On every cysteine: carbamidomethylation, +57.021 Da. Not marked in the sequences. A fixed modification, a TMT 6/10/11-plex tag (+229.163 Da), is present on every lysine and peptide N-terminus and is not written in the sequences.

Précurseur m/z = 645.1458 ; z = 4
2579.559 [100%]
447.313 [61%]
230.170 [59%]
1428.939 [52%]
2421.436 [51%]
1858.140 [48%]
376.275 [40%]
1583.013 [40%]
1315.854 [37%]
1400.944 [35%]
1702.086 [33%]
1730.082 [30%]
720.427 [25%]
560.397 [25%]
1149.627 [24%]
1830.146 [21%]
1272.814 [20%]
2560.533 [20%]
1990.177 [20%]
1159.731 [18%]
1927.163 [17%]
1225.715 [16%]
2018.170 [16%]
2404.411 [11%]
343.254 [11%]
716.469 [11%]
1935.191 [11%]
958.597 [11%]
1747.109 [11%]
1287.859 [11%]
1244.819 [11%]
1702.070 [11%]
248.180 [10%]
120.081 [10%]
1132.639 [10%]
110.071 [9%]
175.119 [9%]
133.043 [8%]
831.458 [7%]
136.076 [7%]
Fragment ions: {"y1 +K": 376.275, "y2 +A": 447.313, "y3 +L": 560.397, "y4 +C": 720.427, "y8": 1149.627, "b2 +KE": 716.469, "b4 +LE": 958.597, "b5 +K": 1315.854, "b6 +I": 1428.939, "b8 +PG": 1583.013, "b9 +F": 1730.082, "b10 +Q": 1858.140, "b11 +C": 2018.170, "y5-NH3": 831.458, "a5": 1287.859, "a6": 1400.944, "a9": 1702.086, "a10": 1830.146, "a11": 1990.177, "immonium F": 120.081, "immonium C(cam)": 133.043, "tag ion": 230.170}
Possible peptides:
* KELEKIPGFQCLAK 99%
Modifications: only the fixed ones
Molecular formula: C107[13C]16H205N23[15N]4O29S
Calculated monoisotopic mass: 2576.5535 Da
Mass error: +0.2 ppm
Matched intensity: 64%
Backbone bonds with an ion: 10 of 13
Protein match: Serine hydrolase RBBP9 (RBBP9, O75884)
Measured neutral mass: 2576.554 Da

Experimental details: Sample species: Homo sapiens. The sample: material: esophageal biopsy; multiplexed: Barrett's esophagus, paired adjacent normal and non-Barrett's control biopsies. Proteolysis: trypsin. The instrument in this experiment was Q Exactive HF-X. These are deconvoluted peaks, so an ion of higher charge, the precursor included, can appear at its 1+ m/z.